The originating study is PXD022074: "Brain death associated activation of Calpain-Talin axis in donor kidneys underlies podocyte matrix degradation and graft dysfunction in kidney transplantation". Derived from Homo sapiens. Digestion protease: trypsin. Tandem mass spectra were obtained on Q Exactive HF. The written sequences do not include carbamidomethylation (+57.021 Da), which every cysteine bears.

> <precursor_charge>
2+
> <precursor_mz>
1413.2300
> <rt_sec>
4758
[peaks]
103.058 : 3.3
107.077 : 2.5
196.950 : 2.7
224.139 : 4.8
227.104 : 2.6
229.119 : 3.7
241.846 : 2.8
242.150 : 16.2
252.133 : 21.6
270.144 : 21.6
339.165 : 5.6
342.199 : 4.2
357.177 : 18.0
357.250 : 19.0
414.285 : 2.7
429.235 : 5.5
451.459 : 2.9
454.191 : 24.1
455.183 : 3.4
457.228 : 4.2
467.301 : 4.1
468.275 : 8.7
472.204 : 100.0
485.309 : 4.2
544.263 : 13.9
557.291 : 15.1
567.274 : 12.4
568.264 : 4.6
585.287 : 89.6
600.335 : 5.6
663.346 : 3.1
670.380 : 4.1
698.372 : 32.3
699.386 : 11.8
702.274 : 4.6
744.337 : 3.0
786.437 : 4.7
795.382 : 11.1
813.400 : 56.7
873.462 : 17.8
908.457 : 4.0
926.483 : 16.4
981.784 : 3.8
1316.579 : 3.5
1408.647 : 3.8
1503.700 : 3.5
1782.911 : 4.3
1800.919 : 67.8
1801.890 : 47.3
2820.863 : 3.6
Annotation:
int DL	229.119
a2	242.150
b2-H2O	252.133
b2	270.144
b3-H2O	339.165
b3	357.177
y3	357.250
int LSDL	429.235
b4-H2O	454.191
int DLID	457.228
y4-H2O	467.301
b4	472.204
y4	485.309
a5	557.291
b5-H2O	567.274
b5-NH3	568.264
b5	585.287
y5	600.335
y12-H2O^2+	663.346
a6	670.380
b6	698.372
int PSLCED	702.274
y7	786.437
b7-H2O	795.382
b7	813.400
y8	873.462
b8	926.483
y16	1800.919
Best candidate: (ac)-NLSDLIDLVPSLCEDLLSSVDQPLK
Probability: 90%
Calculated mass: 2824.4416 Da
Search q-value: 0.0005
Species: Homo sapiens
Precursor neutral mass: 2824.445 Da